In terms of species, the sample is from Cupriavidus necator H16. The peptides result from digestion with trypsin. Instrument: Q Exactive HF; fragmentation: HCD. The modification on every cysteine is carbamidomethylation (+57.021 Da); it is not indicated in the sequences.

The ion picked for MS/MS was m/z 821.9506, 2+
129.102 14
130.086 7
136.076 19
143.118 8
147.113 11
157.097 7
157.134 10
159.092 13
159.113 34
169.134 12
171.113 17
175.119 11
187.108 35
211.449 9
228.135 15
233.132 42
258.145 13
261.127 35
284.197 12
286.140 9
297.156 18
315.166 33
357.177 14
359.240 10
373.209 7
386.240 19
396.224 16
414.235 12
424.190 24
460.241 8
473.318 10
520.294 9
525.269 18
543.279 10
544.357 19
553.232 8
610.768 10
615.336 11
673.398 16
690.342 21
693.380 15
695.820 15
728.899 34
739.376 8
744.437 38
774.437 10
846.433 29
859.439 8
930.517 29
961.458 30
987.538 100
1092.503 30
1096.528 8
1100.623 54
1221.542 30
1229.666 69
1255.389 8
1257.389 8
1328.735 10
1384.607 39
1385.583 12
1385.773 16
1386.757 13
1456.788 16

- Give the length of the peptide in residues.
  16 residues.

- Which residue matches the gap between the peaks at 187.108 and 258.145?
  Taking the difference yields 71.037, in agreement with alanine (A), residue mass 71.037.

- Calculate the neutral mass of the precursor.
  That works out to 1641.887 Da: (m/z − 1.00728) × 2.

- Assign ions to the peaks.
  y1-H2O (129.102); y1-NH3 (130.086); internal VA-CO (143.118); y1 (147.113); internal GV (157.097); immonium W (159.092); a2 (159.113); internal VA (171.113); b2 (187.108); internal VAG (228.135); b3 (258.145); internal GVE (286.140); b4-H2O (297.156); b4 (315.166); internal AGVE (357.177); a5 (386.240); b5-H2O (396.224); b5 (414.235); y4 (473.318); b6-H2O (525.269); b6 (543.279); y5 (544.357); y11^2+ (615.336); y6 (673.398); y13^2+ (693.380); y14^2+ (728.899); y7 (744.437); y8 (930.517); y9 (987.538); y10 (1100.623); y11 (1229.666); y12 (1328.735); y14 (1456.788)

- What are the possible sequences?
  SVAGVELGWAEAGIRK
Assignment confidence: almost certain, 99%

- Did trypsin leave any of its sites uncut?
  1 skipped, after R15.